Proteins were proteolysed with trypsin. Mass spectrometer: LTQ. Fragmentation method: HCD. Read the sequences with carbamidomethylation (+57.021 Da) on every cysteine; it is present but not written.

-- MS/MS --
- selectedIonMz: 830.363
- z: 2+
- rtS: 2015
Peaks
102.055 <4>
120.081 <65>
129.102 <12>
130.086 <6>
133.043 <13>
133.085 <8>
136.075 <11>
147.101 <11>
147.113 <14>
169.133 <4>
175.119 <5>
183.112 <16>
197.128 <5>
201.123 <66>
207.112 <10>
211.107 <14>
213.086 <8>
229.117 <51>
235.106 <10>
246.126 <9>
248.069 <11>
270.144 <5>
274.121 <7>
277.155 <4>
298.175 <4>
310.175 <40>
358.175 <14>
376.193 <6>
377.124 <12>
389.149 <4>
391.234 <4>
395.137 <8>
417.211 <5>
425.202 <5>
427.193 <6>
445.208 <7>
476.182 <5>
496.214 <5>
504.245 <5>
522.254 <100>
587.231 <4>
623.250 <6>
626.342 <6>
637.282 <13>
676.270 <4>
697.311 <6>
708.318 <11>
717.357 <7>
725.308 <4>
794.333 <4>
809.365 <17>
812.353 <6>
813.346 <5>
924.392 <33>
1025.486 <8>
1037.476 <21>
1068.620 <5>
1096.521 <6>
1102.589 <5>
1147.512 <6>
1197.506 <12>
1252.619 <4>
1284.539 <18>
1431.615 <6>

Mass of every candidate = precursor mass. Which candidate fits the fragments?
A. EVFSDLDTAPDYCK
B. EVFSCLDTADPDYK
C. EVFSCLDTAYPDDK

B; EVFSCLDTADPDYK.

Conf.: 99%
Interpreted peaks: y4 at 522.254, a2 at 201.123, imm(F) at 120.081, b2 at 229.117, y2 at 310.175, y8 at 924.392, y9 at 1037.476, y11 at 1284.539, y7 at 809.365, b2-H2O at 211.107, b3-H2O at 358.175, y1 at 147.113, imm(C(cam)) at 133.043, y5 at 637.282, y10 at 1197.506, internal FSC-H2O at 377.124, y1-H2O at 129.102, y6 at 708.318, imm(Y) at 136.075, internal SC at 248.069, internal FS at 235.106, internal FS-CO at 207.112, internal CL-CO at 246.126, internal DP at 213.086, internal FSC at 395.137, b4-H2O at 445.208, internal CL at 274.121, b5 at 623.250, y1-NH3 at 130.086, y12 at 1431.615, internal SCLD at 476.182, y3 at 425.202, y4-H2O at 504.245, a1 at 102.055, internal CLD at 389.149